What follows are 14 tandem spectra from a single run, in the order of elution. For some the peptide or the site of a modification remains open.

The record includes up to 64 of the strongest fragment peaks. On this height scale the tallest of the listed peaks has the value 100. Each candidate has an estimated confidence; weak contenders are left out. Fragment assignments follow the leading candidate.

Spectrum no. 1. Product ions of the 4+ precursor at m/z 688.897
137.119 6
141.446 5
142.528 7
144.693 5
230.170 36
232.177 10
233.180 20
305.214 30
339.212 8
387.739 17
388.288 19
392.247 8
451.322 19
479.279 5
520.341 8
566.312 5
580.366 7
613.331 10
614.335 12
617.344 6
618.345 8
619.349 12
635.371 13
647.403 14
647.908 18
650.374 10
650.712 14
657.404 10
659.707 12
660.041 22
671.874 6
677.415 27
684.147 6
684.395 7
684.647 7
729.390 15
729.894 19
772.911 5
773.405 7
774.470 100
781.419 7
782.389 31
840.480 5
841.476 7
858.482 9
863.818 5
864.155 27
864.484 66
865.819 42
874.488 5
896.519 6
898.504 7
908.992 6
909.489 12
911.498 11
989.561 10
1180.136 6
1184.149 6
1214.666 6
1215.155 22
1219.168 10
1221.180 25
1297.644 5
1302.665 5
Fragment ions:
305.214: intact tag
339.212: y3(2+)
387.739: y4(2+)
392.247: b1
451.322: y1
479.279: b2
566.312: b3
580.366: y2
635.371: int K(+304.21)DS
647.403: y6(2+)
647.908: y6(2+)+i
659.707: b10(3+)
660.041: b10(3+)+i
671.874: b7(2+)
677.415: y3
684.147: precursor-NH3(4+)
684.395: precursor-NH3(4+)+i
684.647: precursor-NH3(4+)+2i
729.390: b8(2+)
729.894: b8(2+)+i
772.911: b9(2+)
773.405: b9(2+)+i
774.470: y4
782.389: b5
Possible identities: {"(+304.21)-SSSTDQK(+304.21)DSK(+304.21)PPEK(+304.21) at M+2": "99%"}
Modified residues: a TMTpro tag on the N-terminus, a TMTpro tag on K7, a TMTpro tag on K10 and a TMTpro tag on K14
Theoretical neutral mass: 2749.5604 Da
Bonds covered: 11 of 13
From protein: Neurofilament heavy polypeptide (NEFH, P12036)
Neutral mass: 2751.559 Da (M+2 peak)

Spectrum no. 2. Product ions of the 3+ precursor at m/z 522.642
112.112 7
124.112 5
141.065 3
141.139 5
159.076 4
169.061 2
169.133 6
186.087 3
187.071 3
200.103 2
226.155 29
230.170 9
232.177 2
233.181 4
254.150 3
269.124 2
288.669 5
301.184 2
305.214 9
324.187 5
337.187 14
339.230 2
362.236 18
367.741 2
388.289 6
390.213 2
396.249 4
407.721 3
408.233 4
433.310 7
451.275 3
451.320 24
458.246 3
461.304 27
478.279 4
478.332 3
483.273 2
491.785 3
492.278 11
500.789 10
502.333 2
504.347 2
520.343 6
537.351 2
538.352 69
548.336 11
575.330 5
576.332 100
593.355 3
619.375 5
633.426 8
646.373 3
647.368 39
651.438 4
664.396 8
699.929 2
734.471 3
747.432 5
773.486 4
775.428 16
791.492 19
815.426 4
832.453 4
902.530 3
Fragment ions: none
Possible identities: none found
Neutral mass: 1564.904 Da

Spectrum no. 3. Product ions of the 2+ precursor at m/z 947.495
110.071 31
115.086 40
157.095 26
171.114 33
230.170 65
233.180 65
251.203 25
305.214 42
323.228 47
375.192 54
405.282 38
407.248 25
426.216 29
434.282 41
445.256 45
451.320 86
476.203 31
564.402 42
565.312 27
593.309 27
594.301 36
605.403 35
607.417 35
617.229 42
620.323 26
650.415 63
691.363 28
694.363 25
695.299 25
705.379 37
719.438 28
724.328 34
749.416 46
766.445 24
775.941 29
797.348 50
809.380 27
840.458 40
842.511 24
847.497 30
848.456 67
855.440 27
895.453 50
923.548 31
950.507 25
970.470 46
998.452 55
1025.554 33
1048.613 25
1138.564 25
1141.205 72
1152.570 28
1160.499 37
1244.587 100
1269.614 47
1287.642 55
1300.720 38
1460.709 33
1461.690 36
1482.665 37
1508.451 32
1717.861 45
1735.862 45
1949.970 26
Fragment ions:
305.214: intact tag
405.282: a1
451.320: y1
565.312: a2
593.309: b2
650.415: y3
855.440: b4
923.548: y5
970.470: b5
1300.720: y8
1460.709: y9
Possible identities: {"(+304.21)-QC(+57.02)VYDLC(+57.02)AQK(+304.21) at M+1": "99%"}
Modified residues: a TMTpro tag on the N-terminus, carbamidomethylation on C2, carbamidomethylation on C7 and a TMTpro tag on K10
Theoretical neutral mass: 1891.9781 Da
Bonds covered: 6 of 9
From protein: IgGFc-binding protein (FCGBP, Q9Y6R7)
Neutral mass: 1892.975 Da (M+1 peak)

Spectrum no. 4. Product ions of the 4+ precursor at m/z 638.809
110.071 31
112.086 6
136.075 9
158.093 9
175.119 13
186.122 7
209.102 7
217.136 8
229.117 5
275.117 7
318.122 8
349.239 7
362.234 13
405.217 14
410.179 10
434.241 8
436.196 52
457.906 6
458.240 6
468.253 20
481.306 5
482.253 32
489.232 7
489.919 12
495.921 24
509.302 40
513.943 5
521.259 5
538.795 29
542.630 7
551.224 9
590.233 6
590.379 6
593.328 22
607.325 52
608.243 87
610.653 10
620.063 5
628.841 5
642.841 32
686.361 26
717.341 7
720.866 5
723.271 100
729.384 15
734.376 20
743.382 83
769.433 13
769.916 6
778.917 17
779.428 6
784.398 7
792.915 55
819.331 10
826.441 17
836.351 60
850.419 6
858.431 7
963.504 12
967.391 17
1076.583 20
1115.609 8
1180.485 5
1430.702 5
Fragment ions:
110.071: immonium H
112.086: immonium R-NH3
136.075: immonium Y
158.093: y1-NH3
175.119: y1
209.102: int HA
229.117: int LD
318.122: y2-NH3
362.234: b1
405.217: b8(3+)
410.179: int HASN
436.196: y3
457.906: b10(3+)
458.240: int NVML
481.306: a2
482.253: b6(2+)
495.921: b11(3+)
509.302: b2
538.795: b7(2+)
551.224: y4
590.233: y5-H2O
607.325: b8(2+)
608.243: y5
642.841: b9(2+)
686.361: b10(2+)
723.271: y6
734.376: b11-H2O(2+)
743.382: b11(2+)
784.398: b12-NH3(2+)
792.915: b12(2+)
819.331: y7-NH3
826.441: b5
836.351: y7
858.431: b13(2+)
963.504: b6
967.391: y8
1076.583: b7
Possible identities: {"(+304.21)-GFPYGHLHASNVMLDGDTC(+57.02)R at M+1": "99%"}
Modified residues: a TMTpro tag on the N-terminus and carbamidomethylation on C19
Theoretical neutral mass: 2550.2069 Da
Bonds covered: 16 of 19
From protein: PX domain-containing protein kinase-like protein (PXK, Q7Z7A4)
Neutral mass: 2551.207 Da (M+1 peak)

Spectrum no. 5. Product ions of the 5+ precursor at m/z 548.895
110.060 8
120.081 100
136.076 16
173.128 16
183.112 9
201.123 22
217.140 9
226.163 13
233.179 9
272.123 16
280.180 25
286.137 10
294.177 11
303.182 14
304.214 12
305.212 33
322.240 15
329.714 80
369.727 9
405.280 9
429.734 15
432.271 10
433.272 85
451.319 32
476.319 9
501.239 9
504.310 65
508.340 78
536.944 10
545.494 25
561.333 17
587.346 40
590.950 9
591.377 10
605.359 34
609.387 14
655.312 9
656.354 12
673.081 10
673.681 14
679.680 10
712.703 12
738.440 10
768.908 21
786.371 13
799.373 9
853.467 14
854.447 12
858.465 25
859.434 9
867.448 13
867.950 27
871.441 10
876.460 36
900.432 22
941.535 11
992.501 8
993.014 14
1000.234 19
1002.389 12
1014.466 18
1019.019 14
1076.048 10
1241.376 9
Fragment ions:
120.081: immonium F
173.128: int TV-CO
183.112: int TV-H2O
201.123: int TV
226.163: y1(2+)
272.123: int VGD
286.137: int GDI
305.212: intact tag
369.727: y4-H2O(2+)
405.280: a1
433.272: b1
451.319: y1
476.319: a2
501.239: int NTER
504.310: b2
508.340: y2
545.494: precursor-NH3(5+)
587.346: b3-H2O
591.377: y3-H2O
605.359: b3
609.387: y3
679.680: y16(3+)
712.703: y17(3+)
738.440: y4-H2O
768.908: y11(2+)
853.467: y5
858.465: b6-H2O
859.434: b6-NH3
867.448: y13-H2O(2+)
867.950: y13-NH3(2+)
876.460: b6
993.014: b16(2+)
1019.019: y16(2+)
Possible identities: {"(+304.21)-QATVGDINTERPGMLD(-18.01)FTGK(+304.21)": "45%", "(+304.21)-QATVGDINTERPGMLDFT(-18.01)GK(+304.21)": "25%"}
These differ only in where the modification sits.
Neutral mass: 2739.439 Da

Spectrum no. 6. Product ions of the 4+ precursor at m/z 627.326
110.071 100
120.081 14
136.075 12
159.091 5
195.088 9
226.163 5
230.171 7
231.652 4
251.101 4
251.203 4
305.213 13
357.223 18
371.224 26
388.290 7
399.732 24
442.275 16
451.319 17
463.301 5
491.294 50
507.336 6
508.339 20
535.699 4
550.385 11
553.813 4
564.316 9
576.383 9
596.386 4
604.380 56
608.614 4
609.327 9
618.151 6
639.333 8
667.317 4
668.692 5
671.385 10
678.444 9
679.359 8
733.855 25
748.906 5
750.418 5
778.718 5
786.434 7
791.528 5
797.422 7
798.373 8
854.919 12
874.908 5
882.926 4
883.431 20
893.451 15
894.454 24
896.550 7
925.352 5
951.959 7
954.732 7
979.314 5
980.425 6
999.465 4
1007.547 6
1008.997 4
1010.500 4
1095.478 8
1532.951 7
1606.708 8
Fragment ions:
110.071: immonium H
136.075: immonium Y
159.091: immonium W
195.088: int HG
226.163: y1(2+)
305.213: intact tag
371.224: b3(2+)
399.732: b4(2+)
451.319: y1
463.301: a1
491.294: b1
508.339: y2
564.316: b7(2+)
576.383: a2
604.380: b2
733.855: y10(2+)
748.906: b10(2+)
786.434: y4
798.373: y11(2+)
854.919: y12(2+)
874.908: y13-NH3(2+)
883.431: y13(2+)
951.959: y14(2+)
Possible identities: {"(+304.21)-WLHGLESQIQSDDYGK(+304.21) with a sodium ion in place of a proton (+21.982 Da); the site is not settled": "90%"}
From protein: Spectrin beta chain, non-erythrocytic 1 (SPTBN1, Q01082)
Neutral mass: 2505.275 Da

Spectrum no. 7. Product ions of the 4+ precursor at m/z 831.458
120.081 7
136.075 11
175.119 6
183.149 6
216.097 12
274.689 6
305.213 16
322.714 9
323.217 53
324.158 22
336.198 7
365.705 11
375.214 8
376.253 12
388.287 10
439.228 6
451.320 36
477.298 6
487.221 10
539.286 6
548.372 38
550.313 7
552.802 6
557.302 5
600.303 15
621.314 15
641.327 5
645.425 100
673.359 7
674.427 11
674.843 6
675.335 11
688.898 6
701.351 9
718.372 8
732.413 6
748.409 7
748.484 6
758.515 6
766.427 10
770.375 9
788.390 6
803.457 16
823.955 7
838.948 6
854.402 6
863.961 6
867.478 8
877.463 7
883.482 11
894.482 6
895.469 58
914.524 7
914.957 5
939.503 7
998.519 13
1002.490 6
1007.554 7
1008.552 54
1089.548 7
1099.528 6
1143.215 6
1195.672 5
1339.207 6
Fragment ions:
136.075: immonium Y
216.097: int SQ
274.689: y2(2+)
305.213: intact tag
323.217: y3(2+)
324.158: int PPE
376.253: b1
451.320: y1
477.298: b2
487.221: int PPEY
548.372: y2
600.303: int PPEYL
641.327: int PLSQQS
645.425: y3
701.351: int PPEYLT
748.409: b5-H2O
758.515: y4
766.427: b5
867.478: a6
877.463: b6-H2O
895.469: b6
914.524: y14(2+)
1008.552: b7
Possible identities: {"(+304.21)-ATSTTELPPEYLTSPLSQQSQLPPK(+304.21) at M+1": "90%"}
Modified residues: a TMTpro tag on the N-terminus and a TMTpro tag on K25
Theoretical neutral mass: 3320.8001 Da
Bonds covered: 10 of 24
From protein: Hepatocyte growth factor-regulated tyrosine kinase substrate (HGS, O14964)
Neutral mass: 3321.803 Da (M+1 peak)

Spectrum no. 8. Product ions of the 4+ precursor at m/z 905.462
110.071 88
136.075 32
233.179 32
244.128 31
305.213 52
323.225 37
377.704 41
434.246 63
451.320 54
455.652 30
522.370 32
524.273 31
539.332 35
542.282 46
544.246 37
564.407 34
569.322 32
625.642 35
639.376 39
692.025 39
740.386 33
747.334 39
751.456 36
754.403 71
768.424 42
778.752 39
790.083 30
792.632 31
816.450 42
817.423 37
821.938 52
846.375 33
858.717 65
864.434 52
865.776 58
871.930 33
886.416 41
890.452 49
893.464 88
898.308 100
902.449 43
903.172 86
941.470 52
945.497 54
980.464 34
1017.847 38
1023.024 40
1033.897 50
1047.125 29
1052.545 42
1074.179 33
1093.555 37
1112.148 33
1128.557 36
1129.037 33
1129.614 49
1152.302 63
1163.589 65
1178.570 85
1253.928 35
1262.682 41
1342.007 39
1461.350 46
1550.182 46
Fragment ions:
110.071: immonium H
136.075: immonium Y
244.128: int SGV
305.213: intact tag
451.320: y1
569.322: b2
639.376: y3
754.403: b4
768.424: y4
821.938: y12(2+)
1052.545: y6
1129.037: b17(2+)
1178.570: b18(2+)
1262.682: y8
Possible identities: {"(+304.21)-TYQGLESLEEVC(+57.02)VYHSGVPIFHEGMK(+304.21) at M+1": "90%"}
Modified residues: a TMTpro tag on the N-terminus, carbamidomethylation on C12 and a TMTpro tag on K26
Theoretical neutral mass: 3616.8191 Da
Bonds covered: 9 of 25
From protein: Cysteine and histidine-rich domain-containing protein 1 (CHORDC1, Q9UHD1)
Neutral mass: 3617.819 Da (M+1 peak)

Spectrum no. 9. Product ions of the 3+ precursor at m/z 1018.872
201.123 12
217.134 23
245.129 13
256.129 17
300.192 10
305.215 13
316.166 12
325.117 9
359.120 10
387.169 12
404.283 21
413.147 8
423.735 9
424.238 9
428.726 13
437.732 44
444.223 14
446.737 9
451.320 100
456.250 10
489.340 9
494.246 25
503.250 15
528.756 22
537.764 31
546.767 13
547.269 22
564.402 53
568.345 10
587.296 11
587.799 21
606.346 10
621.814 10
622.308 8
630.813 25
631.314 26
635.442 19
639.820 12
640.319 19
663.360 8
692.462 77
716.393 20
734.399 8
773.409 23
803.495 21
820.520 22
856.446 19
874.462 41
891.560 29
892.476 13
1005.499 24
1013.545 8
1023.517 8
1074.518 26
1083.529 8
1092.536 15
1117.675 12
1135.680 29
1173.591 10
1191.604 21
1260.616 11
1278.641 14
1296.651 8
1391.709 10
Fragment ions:
201.123: int SL
217.134: int PF-CO
245.129: int PF
300.192: int VSL
305.215: intact tag
316.166: int PFA
359.120: int DEN
404.283: b1
444.223: int PFAQ
451.320: y1
564.402: y2
568.345: y8(2+)
635.442: y3
692.462: y4
716.393: b5
773.409: b6
803.495: y5-NH3
820.520: y5
856.446: b7-H2O
874.462: b7
891.560: y6
1005.499: b8
1074.518: b9-H2O
1092.536: b9
1135.680: y8
1173.591: b10-H2O
1191.604: b10
1260.616: b11-H2O
1278.641: b11
1391.709: b12
Possible identities: {"(+304.21)-VSN(-17.03)GAGTMSVSLVADENPFAQGALK(+304.21)": "70%"}
Neutral mass: 3053.594 Da

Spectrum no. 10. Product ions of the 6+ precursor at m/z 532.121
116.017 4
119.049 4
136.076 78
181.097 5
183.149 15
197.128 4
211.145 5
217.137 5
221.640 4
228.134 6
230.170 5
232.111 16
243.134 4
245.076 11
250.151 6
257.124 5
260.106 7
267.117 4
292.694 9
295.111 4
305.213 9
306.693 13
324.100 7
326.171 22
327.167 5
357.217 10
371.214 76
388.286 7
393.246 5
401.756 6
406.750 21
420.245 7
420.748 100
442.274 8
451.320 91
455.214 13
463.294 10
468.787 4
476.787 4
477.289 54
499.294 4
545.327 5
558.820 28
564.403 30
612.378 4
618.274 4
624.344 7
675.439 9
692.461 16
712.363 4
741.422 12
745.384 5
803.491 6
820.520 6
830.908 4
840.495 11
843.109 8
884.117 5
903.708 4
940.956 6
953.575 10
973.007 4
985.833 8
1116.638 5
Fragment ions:
136.076: immonium Y
183.149: int PI-CO
211.145: int PI
221.640: b1(2+)
228.134: int VQ
232.111: int C(+57.02)V-CO
243.134: int LE
245.076: int DE
250.151: b2(2+)
257.124: int QQ
260.106: int C(+57.02)V
267.117: int YM-CO
295.111: int YM
305.213: intact tag
306.693: b3(2+)
324.100: int YC(+57.02)
326.171: int PID
371.214: b4(2+)
420.748: b5(2+)
442.274: b1
451.320: y1
455.214: int EPID
477.289: b6(2+)
499.294: b2
558.820: b7(2+)
564.403: y2
612.378: b3
618.274: int PIDEY
624.344: b8(2+)
675.439: y3-NH3
692.461: y3
741.422: b4
803.491: y4-NH3
820.520: y4
840.495: b5
953.575: b6
1116.638: b7
Possible identities: {"(+304.21)-HGLEVIYMIEPIDEYC(+57.02)VQQLK(+304.21) at M+2": "99%"}
Modified residues: a TMTpro tag on the N-terminus, carbamidomethylation on C16 and a TMTpro tag on K21
Theoretical neutral mass: 3184.6798 Da
Bonds covered: 12 of 20
From protein: Heat shock protein HSP 90-alpha (HSP90AA1, P07900)
Neutral mass: 3186.682 Da (M+2 peak)

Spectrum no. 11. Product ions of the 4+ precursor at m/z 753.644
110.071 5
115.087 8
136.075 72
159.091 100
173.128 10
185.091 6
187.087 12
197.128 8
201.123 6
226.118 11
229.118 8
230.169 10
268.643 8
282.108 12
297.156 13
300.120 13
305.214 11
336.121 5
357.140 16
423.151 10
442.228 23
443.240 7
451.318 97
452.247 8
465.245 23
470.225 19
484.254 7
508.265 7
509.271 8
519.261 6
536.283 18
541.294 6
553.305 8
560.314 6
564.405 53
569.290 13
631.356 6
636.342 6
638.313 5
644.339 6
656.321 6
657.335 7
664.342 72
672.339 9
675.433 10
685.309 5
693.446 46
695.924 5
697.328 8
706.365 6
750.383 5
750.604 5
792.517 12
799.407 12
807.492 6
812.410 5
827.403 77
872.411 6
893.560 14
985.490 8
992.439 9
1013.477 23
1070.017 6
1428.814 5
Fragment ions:
136.075: immonium Y
159.091: immonium W
173.128: int TV-CO
185.091: int PS
201.123: int TV
229.118: int DI
282.108: int PSD-H2O
300.120: int PSD
305.214: intact tag
336.121: int YGD
357.140: int PSDG
423.151: int SYGD
451.318: y1
465.245: b1
470.225: int PSDGL
536.283: b2
564.405: y2
569.290: int PSDGLV
636.342: a3
664.342: b3
675.433: y3-H2O
693.446: y3
792.517: y4
799.407: a4
827.403: b4
893.560: y5
985.490: a5
1013.477: b5
Possible identities: {"(+304.21)-C(+57.02)AQYWPSDGLVSYGDITVELK(+304.21) at M+2": "99%"}
Modified residues: a TMTpro tag on the N-terminus, carbamidomethylation on C1 and a TMTpro tag on K21
Theoretical neutral mass: 3008.5451 Da
Bonds covered: 10 of 20
From protein: Receptor-type tyrosine-protein phosphatase alpha (PTPRA, P18433)
Neutral mass: 3010.547 Da (M+2 peak)

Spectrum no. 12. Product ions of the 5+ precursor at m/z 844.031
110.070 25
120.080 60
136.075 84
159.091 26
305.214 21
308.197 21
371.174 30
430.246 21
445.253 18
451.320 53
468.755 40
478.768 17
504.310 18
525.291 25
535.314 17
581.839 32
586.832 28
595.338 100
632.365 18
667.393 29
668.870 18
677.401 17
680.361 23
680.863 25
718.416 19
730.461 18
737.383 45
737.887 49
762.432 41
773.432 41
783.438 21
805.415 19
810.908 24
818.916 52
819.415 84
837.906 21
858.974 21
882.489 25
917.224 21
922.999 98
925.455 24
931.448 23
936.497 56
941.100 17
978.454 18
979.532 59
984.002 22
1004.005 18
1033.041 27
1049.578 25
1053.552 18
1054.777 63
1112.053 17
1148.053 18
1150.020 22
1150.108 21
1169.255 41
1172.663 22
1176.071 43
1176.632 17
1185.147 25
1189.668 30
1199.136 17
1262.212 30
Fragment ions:
110.070: immonium H
120.080: immonium F
136.075: immonium Y
305.214: intact tag
308.197: int PPI
371.174: int PC(+57.02)L
451.320: y1
586.832: y8-NH3(2+)
595.338: y8(2+)
667.393: y3
668.870: y9(2+)
680.361: b9(2+)
680.863: b9(2+)+i
718.416: b3
737.383: b10(2+)
737.887: b10(2+)+i
818.916: b11(2+)
819.415: b11(2+)+i
882.489: y5
1004.005: b14(2+)
1172.663: y8-NH3
1189.668: y8
Possible identities: {"(+304.21)-YLHLLDGNENYPC(+57.02)LVDADGDVISFPPITNSEK(+304.21) at M+2": "90%"}
Modified residues: a TMTpro tag on the N-terminus, carbamidomethylation on C13 and a TMTpro tag on K32
Theoretical neutral mass: 4213.1175 Da
Bonds covered: 10 of 31
From protein: Leucine-rich repeat-containing protein 47 (LRRC47, Q8N1G4)
Neutral mass: 4215.119 Da (M+2 peak)

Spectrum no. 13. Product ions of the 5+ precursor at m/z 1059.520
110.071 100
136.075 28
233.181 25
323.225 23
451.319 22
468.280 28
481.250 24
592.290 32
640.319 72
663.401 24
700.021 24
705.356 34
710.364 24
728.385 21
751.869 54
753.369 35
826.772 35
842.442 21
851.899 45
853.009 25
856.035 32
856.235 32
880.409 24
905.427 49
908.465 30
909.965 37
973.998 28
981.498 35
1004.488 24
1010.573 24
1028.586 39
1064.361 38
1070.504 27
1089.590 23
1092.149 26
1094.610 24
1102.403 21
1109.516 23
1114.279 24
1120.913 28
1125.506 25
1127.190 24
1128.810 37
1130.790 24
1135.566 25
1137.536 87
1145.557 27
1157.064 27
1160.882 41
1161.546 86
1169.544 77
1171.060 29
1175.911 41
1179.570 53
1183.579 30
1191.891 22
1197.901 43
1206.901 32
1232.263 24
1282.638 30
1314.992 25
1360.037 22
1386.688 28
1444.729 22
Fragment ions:
110.071: immonium H
136.075: immonium Y
451.319: y1
468.280: b1
640.319: y8(2+)
663.401: y3
908.465: b13-H2O(2+)
973.998: b14(2+)
981.498: b5
1135.566: b7
1160.882: b27(3+)
Possible identities: {"(+304.21)-YWPTEPGEYAVHVIC(+57.02)DDEDIRDSPFIAHILPAPPDC(+57.02)FPDK(+304.21) at M+3": "60%"}
Neutral mass: 5292.564 Da (M+3 peak)

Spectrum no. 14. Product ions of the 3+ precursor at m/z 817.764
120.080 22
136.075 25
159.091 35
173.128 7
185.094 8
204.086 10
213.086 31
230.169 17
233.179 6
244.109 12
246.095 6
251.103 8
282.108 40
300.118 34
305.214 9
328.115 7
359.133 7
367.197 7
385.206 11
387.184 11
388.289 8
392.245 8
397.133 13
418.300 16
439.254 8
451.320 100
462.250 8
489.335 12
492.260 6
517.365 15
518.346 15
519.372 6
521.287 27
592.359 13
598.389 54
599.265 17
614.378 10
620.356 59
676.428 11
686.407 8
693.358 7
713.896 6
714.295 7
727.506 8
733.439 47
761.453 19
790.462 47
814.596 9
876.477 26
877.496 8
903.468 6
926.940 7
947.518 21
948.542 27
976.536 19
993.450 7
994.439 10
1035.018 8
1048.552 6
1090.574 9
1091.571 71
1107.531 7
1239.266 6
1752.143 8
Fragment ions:
120.080: immonium F
136.075: immonium Y
159.091: immonium W
185.094: int DP-CO
213.086: int DP
244.109: int GW
282.108: int PDS-H2O
300.118: int PDS
305.214: intact tag
328.115: int DPD
359.133: int GWD
387.184: int DSLA
392.245: b1
451.320: y1
521.287: b2
592.359: a3
598.389: y2
599.265: int PDSLAD
620.356: b3
733.439: b4
761.453: y3
790.462: b5
876.477: y4
947.518: y5
948.542: a6
976.536: b6
1091.571: b7
Possible identities: {"(+304.21)-SEVLGWDPDSLADYFK(+304.21) at M+1": "99%"}
Modified residues: a TMTpro tag on the N-terminus and a TMTpro tag on K16
Theoretical neutral mass: 2449.2662 Da
Bonds covered: 12 of 15
From protein: Lymphocyte cytosolic protein 2 (LCP2, Q13094)
Neutral mass: 2450.270 Da (M+1 peak)

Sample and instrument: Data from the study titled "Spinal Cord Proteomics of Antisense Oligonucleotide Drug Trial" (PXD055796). Organism of origin: Homo sapiens. Sample conditions: run type: fraction series; material: spinal cord tissue; extract: high-pH reversed-phase peptide fraction; fraction: 87. Peptides were generated by digestion with trypsin. Spectra were recorded on Orbitrap Astral using HCD fragmentation.